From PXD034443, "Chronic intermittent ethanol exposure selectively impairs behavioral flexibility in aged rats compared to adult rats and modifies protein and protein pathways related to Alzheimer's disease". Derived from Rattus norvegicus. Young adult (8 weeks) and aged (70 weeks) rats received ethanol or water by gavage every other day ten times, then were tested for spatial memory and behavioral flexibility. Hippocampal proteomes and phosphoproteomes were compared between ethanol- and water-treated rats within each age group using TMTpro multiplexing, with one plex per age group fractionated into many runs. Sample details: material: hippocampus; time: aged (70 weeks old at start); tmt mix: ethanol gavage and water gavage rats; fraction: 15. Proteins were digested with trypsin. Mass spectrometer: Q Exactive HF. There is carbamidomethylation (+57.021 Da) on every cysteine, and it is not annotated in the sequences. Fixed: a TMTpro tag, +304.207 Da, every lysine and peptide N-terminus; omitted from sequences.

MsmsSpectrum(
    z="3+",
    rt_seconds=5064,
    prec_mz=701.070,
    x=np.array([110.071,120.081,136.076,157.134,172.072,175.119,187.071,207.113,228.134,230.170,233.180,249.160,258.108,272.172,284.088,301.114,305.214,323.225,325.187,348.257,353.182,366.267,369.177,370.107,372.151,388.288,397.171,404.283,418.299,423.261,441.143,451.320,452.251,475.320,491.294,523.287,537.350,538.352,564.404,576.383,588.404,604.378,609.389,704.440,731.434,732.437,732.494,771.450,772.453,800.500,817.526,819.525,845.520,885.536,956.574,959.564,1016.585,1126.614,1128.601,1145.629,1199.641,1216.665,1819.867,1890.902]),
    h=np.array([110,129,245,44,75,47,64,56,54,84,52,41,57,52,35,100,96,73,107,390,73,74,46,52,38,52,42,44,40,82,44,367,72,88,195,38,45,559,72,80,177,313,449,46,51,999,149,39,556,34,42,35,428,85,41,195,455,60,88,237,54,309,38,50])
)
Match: WLQINGEAIYASK
Probability: 99%
Share of listed intensity explained: 70%; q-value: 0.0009; Source protein: Tissue alpha-L-fucosidase (Fuca1, P17164); Taxon: Rattus norvegicus; Observed mass: 2100.188 Da; Order not shown by the fragments: none
Annotated peaks:
136.08: imm. Y
172.07: internal NG
187.07: internal GE
228.13: internal IN
258.11: internal GEA
301.11: internal NGE
305.21: cleaved tag
372.15: internal NGEA
451.32: y(1)
491.29: b(1)
538.35: y(2)
576.38: a(2)
604.38: b(2)
609.39: y(3)
704.44: a(3)
732.44: b(3)
772.45: y(4)
817.53: a(4)
845.52: b(4)
885.54: y(5)
956.57: y(6)
959.56: b(5)
1016.59: b(6)
1128.60: b(7)-NH3
1145.63: b(7)
1199.64: b(8)-NH3
1216.67: b(8)